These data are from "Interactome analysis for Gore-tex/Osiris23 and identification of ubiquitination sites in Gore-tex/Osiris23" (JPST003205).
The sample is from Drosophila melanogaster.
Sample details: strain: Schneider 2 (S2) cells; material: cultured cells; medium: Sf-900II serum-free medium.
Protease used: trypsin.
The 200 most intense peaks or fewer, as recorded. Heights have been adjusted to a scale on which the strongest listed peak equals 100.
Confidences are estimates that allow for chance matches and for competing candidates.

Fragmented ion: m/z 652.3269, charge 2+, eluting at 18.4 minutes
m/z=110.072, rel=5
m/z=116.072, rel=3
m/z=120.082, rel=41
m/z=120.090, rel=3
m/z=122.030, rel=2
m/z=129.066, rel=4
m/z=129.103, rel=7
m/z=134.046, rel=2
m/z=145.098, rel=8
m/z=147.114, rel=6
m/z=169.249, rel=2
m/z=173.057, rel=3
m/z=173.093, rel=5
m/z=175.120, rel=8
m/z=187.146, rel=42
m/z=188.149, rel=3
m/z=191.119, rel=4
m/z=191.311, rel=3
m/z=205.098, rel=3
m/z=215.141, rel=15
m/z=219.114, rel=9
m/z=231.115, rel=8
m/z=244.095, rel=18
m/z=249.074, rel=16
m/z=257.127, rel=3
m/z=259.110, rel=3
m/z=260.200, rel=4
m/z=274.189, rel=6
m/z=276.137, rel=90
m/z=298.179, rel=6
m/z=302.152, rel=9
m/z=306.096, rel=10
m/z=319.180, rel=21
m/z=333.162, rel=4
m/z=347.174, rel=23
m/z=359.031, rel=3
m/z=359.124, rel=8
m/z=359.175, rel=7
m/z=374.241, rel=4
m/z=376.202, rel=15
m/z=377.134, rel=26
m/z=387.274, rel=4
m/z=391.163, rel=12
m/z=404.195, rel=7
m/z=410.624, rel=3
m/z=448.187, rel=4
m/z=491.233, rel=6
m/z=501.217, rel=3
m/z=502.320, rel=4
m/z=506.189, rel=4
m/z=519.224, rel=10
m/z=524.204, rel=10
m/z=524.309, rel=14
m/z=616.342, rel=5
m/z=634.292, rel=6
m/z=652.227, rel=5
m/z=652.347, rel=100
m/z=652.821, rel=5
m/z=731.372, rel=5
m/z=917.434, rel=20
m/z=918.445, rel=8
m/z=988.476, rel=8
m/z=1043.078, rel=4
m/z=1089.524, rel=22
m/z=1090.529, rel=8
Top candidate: TITAGEDNQNIK
Match probability: 0.99
Also possible: none found
Modifications: none
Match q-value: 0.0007
Order taken from the database: T1-I2, G5-E6, N8-Q9
Peak labels: y1-H2O at 129.10 | y1 at 147.11 | a2 at 187.15 | a2 M+1 at 188.15 | b2 at 215.14 | y2 at 260.20 | b3-H2O at 298.18 | int(EDN) at 359.12 | y3 at 374.24 | y5 at 616.34 | y6 at 731.37 | y8 at 917.43 | y8 M+1 at 918.45 | y9 at 988.48 | y10 at 1089.52 | y10 M+1 at 1090.53